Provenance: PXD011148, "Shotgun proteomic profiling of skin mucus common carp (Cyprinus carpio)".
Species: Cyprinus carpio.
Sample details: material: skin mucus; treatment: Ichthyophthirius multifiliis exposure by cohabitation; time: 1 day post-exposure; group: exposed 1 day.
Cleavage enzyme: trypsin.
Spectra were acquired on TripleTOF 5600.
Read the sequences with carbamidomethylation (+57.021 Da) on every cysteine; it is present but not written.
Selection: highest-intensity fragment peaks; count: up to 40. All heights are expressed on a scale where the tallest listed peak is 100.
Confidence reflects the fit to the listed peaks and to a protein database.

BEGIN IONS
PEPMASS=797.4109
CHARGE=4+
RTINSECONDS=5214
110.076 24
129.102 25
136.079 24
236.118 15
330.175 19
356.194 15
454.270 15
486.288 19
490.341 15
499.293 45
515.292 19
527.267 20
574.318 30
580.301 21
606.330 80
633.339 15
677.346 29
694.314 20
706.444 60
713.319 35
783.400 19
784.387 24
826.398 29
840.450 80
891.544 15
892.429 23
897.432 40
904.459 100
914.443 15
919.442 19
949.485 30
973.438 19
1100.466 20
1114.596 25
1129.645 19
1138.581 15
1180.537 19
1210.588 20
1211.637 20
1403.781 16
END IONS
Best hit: AYYNILNQVAPKGDEEGIPPIPIDM[+15.9949]SGIR - low
Ions assigned: 356.19: internal LNQ; 515.29: y5-CH4SO; 606.33: y11²⁺; 694.31: y6; 897.43: y17-H2O²⁺; 904.46: y8; 1114.60: y10; 1211.64: y11